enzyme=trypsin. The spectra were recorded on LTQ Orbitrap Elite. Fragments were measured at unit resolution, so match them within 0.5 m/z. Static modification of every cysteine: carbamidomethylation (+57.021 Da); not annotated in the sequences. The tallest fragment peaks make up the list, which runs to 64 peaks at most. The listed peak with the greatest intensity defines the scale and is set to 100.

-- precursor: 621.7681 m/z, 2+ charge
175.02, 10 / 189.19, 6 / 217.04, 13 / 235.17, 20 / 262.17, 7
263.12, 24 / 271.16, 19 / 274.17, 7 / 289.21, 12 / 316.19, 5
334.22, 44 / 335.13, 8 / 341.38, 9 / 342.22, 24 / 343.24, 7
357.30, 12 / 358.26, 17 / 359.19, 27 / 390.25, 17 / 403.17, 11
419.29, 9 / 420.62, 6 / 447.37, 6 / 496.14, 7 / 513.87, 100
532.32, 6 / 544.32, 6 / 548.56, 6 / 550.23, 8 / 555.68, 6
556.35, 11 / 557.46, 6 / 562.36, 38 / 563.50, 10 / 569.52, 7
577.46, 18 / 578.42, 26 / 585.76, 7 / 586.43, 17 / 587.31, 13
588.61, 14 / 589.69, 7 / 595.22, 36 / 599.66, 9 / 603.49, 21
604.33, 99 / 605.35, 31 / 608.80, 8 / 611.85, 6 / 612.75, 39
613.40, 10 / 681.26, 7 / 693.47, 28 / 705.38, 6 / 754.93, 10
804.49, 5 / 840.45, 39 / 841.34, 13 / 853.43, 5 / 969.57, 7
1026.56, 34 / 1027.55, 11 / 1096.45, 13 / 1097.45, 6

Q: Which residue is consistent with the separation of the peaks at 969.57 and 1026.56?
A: The gap equals 56.99 and corresponds to glycine (G), which has a residue mass of 57.02.

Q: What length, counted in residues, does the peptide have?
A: A total of 11 residues.

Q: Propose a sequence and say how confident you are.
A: {"SEGEFMGDKDK": "99%"}

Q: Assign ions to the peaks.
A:
a2: 189.19
b2: 217.04
y2: 262.17
b3: 274.17
y3: 390.25
b4: 403.17
y9++: 513.87
b5-H2O: 532.32
y5-H2O: 544.32
b5: 550.23
y5: 562.36
y5 isotope: 563.50
y10++: 578.42
precursor-H2O++: 612.75
b6: 681.26
y6: 693.47
y7: 840.45
y7 isotope: 841.34
b8: 853.43
y8: 969.57
y9: 1026.56
y9 isotope: 1027.55
b10: 1096.45
b10 isotope: 1097.45

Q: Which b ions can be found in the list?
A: b2, b3, b4, b5, b6, b8 and b10.

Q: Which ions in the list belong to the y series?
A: y2, y3, y5, y6, y7, y8, y9 and y10.

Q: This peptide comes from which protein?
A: 60S ribosomal protein L6, putative (Tb10.26.0560, Q389K1), residues 114 to 124.